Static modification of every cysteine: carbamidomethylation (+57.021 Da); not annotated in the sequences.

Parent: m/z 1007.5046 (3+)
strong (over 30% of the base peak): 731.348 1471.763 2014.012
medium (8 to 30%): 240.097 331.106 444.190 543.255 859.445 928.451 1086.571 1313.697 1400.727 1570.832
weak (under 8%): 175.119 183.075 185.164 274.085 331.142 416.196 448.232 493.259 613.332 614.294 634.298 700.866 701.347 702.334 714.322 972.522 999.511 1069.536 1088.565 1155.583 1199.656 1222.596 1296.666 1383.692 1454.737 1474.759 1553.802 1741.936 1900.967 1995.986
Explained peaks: 185.16 (a2), 493.26 (y5), 700.87 (b14++), 1069.54 (b11-H2O), 1222.60 (y12), 1383.69 (b14-NH3), 1400.73 (b14), 1553.80 (b16-H2O)
Possible peptides:
- VLGEAMTGISQNAKNGNLPEFGDAISTASK (confidence 0.60)
Observed mass: 3019.492 Da

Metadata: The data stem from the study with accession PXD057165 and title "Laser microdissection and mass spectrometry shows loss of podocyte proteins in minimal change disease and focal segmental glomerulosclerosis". Sample organism: Homo sapiens. Sample conditions: material: kidney glomeruli (laser-microdissected, FFPE biopsy); clinical group: membranous nephropathy. The digesting enzyme was trypsin. The data come from Q Exactive.